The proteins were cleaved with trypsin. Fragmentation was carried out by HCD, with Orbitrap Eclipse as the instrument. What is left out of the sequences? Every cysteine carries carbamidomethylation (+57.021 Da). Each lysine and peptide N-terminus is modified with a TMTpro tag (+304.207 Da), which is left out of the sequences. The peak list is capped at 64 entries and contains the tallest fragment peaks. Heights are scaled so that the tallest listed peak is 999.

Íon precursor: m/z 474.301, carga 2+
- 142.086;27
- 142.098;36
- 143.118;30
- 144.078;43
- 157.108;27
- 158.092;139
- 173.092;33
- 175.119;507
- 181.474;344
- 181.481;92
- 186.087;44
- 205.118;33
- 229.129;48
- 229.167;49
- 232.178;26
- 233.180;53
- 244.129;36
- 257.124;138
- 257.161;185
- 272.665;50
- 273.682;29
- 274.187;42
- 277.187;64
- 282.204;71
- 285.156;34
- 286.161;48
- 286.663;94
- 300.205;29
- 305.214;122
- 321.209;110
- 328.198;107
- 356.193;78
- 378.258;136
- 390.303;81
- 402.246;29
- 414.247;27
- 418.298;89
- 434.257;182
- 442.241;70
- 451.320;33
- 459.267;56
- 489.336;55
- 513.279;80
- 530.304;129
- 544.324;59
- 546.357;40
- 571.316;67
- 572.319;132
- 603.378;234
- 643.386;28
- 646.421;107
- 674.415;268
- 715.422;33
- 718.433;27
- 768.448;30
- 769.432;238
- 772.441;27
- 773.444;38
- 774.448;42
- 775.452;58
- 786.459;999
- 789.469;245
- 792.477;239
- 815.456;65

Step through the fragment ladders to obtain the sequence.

For precursor m/z 474.301 and charge 2+: neutral mass 946.587 Da.

y series (read from the C-terminus; start 19.018, water plus a proton):
y1 175.119: +156.101 = R
y2 274.187: +99.068 = V
y? 402.246: +128.059 = a gap (could be Q, or A + G, in either order)
y? 459.267: +57.021 = G
y? 530.304: +71.037 = A
How far from the last y ion to MH+? 417.29 = L/I with the terminal +304.21

b ions in order from the N-terminus, measured from a proton (1.007):
b1 418.298: +417.291 = L/I with the terminal +304.21
b2 489.336: +71.038 = A
b3 546.357: +57.021 = G
b4 603.378: +57.021 = G
b5 674.415: +71.037 = A
(MH+ - H2O) less the final b ion: 255.17 = a gap (could be R + V, in either order)

The peptide IAGGAVR is the match, with a theoretical mass of 946.588 Da. Caveat: nothing in these steps tells L from I.

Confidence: 99%
Ion assignments:
157.108,y1-H2O
158.092,y1-NH3
175.119,y1
186.087,internal AGG
257.124,internal AGGA
257.161,y2-NH3
274.187,y2
285.156,internal GGAV
305.214,cleaved tag
328.198,y3-NH3
390.303,a1
402.246,y4
418.298,b1
442.241,y5-NH3
459.267,y5
489.336,b2
513.279,y6-NH3
530.304,y6
546.357,b3
603.378,b4
646.421,a5
674.415,b5